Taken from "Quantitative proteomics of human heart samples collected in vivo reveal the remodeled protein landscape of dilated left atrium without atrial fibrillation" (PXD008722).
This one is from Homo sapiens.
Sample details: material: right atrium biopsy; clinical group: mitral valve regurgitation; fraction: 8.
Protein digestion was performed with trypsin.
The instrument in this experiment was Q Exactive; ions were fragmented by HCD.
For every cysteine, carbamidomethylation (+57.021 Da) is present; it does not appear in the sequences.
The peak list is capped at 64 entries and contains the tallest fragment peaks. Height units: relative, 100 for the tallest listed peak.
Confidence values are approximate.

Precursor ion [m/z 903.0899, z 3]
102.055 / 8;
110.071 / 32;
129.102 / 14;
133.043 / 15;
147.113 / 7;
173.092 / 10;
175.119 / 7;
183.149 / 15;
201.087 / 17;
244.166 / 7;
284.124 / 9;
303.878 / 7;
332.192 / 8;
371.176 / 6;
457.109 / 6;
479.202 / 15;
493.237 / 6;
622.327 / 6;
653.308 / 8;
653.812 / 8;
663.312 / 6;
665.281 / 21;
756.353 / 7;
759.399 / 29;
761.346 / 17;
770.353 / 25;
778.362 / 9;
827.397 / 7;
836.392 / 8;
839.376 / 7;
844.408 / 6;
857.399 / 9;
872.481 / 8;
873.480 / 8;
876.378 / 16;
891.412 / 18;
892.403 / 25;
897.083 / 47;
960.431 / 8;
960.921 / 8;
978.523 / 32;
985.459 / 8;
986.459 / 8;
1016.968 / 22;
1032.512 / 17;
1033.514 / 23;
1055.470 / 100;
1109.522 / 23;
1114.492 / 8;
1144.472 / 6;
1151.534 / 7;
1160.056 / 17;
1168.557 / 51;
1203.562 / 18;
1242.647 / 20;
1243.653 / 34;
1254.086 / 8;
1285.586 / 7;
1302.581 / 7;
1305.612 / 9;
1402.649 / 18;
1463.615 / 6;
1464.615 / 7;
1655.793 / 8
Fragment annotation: 175.119 (y1) | 479.202 (y4) | 665.281 (y5) | 778.362 (y6) | 892.403 (y7) | 1055.470 (y8) | 1168.557 (y9) | 1305.612 (y10) | 653.308 (y10(2+)) | 839.376 (y13(2+)) | 960.431 (y15(2+)) | 1016.968 (y16(2+)) | 1109.522 (y18(2+)) | 1160.056 (y19(2+)) | 1203.562 (y20(2+)) | 1254.086 (y21(2+)) | 836.392 (y21(3+)) | 201.087 (b2) | 1402.649 (b13) | 770.353 (b14(2+)) | 761.346 (y6-17) | 1151.534 (y9-17) | 284.124 (b3-18) | 102.055 (a1) | 173.092 (a2) | 897.083 (prec-18(3+)) | 110.071 (immonium H) | 133.043 (immonium C(cam)) | 653.812 (y10(2+)+i)
Possible peptides:
1) EATSTGKLNQENEHIYNLWCSGR 99%
Elemental formula: C114H175N35O40S; Calculated mass: 2706.2456 Da; Explained intensity: 59%; Backbone bonds with an ion: 15 of 22; Species: Homo sapiens; Observed mass: 2706.248 Da